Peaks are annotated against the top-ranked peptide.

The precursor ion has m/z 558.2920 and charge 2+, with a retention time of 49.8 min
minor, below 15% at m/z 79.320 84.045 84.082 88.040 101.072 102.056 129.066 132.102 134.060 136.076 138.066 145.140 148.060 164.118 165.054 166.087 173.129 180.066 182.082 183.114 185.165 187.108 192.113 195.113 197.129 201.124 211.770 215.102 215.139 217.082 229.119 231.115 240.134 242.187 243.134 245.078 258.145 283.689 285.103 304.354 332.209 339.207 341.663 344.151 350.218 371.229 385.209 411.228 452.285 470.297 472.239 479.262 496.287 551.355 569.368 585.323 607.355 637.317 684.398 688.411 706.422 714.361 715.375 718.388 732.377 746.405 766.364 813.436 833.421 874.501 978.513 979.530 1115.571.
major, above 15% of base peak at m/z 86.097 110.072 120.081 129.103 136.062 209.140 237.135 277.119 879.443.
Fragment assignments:
y1: 132.102
y5: 637.317
y6: 766.364
y7: 879.443
y8: 978.513
b2: 237.135
b3: 350.218
b4: 479.262
b4^2: 240.134
b3-H2O: 332.209
a2: 209.140
precursor: 1115.571
IE-CO internal: 215.139
IE internal: 243.134
EF internal: 277.119
IEQT internal: 472.239
immonium E-H2O: 84.045
immonium L/I: 86.097
immonium Q: 101.072
immonium E: 102.056
immonium H: 110.072
immonium F: 120.081
First choice: HVIEQTEFI, probability 0.90
Modifications: none
Formula: C51H78N12O16
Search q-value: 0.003
Protein: Rho GTPase-activating protein 5 (ARHGAP5, Q13017)
Taxon: Homo sapiens

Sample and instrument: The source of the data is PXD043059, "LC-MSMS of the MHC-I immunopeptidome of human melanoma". Organism of origin: Homo sapiens. Conditions of this sample: extract: MHC class I immunoprecipitated peptides. Which protease was used? None; the peptides were measured undigested. Source instrument: orbitrap.